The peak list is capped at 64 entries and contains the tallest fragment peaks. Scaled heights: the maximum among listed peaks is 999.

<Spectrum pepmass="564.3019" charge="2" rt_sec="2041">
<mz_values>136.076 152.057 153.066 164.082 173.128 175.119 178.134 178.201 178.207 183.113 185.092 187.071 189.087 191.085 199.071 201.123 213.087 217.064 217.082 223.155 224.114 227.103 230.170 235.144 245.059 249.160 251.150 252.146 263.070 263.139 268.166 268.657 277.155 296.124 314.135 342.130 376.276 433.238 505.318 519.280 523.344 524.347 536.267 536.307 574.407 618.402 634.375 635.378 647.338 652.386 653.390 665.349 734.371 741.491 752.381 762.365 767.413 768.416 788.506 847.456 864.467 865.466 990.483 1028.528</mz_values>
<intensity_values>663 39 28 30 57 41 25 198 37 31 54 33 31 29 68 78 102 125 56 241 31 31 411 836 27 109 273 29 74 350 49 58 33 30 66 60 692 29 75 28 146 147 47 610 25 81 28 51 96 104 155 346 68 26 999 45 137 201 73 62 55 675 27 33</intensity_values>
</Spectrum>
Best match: VYLSEC[Carbamidomethyl]K[TMT6plex]
Confidence: 0.99
Mods: carbamidomethylation on C6 and a TMT 6/10/11-plex tag on K7
Formula: C47[13C]4H83N10[15N]O15S
Calculated mass: 1126.5895 Da
Cleavages seen: 6 of 6
Matched peaks:
m/z 136.076: immonium Y
m/z 173.128: int(LS-CO)
m/z 183.113: int(LS-H2O)
m/z 189.087: int(SE-CO)
m/z 199.071: int(SE-H2O)
m/z 201.123: int(LS)
m/z 217.082: int(SE)
m/z 230.170: tag ion
m/z 235.144: a2
m/z 249.160: int(YL-CO)
m/z 263.139: b2
m/z 277.155: int(YL)
m/z 376.276: y1
m/z 433.238: y5++
m/z 519.280: y2-NH3
m/z 536.307: y2
m/z 647.338: y3-H2O
m/z 665.349: y3
m/z 734.371: y4-H2O
m/z 752.381: y4
m/z 847.456: y5-H2O
m/z 865.466: y5
m/z 1028.528: y6

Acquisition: Biological source: Mus musculus. Recorded for this sample: run type: fraction series; material: liver; genotype: Hlcs floxed; time: 24 h fasted; tmt mix: eGFP-injected control and iCre-injected Hlcs liver knockout; fraction: 19. For digestion, trypsin was used. How were the spectra acquired? On Orbitrap Fusion Lumos, using HCD.